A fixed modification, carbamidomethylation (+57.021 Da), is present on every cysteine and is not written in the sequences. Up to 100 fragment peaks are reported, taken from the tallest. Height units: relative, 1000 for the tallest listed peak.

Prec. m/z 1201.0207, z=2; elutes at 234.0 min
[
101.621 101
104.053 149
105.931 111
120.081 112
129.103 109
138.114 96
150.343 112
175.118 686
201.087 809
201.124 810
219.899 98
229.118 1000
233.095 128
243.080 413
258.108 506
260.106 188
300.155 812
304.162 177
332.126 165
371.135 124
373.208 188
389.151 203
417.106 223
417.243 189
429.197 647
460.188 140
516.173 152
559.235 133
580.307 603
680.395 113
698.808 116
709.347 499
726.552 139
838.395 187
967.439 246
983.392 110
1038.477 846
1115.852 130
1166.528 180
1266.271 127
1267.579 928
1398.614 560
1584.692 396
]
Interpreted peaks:
104.053: immonium M
175.118: y1
201.087: int(AE)
201.124: a2
229.118: b2
233.095: int(MT)
258.108: int(QE)
260.106: int(MQ)
300.155: b3
304.162: y2
332.126: int(AEM)
417.243: y3
429.197: b4
460.188: int(AEMQ)
580.307: y4
709.347: y5
838.395: y6
967.439: y7
1038.477: y8
1166.528: y9
1267.579: y10
1398.614: y11
1584.692: y12
Sequence: DLAEMQEWMTQAEEEYLER (prob. 0.99)
Theoretical neutral mass: 2400.0250 Da; Precursor mass error: +0.8 ppm; Protein: Utrophin (UTRN, P46939); Location: 1133-1151; Precursor neutral mass: 2400.027 Da; Order not shown by the fragments: D1-L2, M5-E7

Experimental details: The sample was obtained from Homo sapiens. Sample conditions: strain: primary human umbilical vein endothelial cells (HUVEC); material: cells; extract: nuclear protein fraction; treatment: untreated control; method: Q Exactive, data-dependent label-free. Digestion enzyme: trypsin. Ions fragmented via HCD.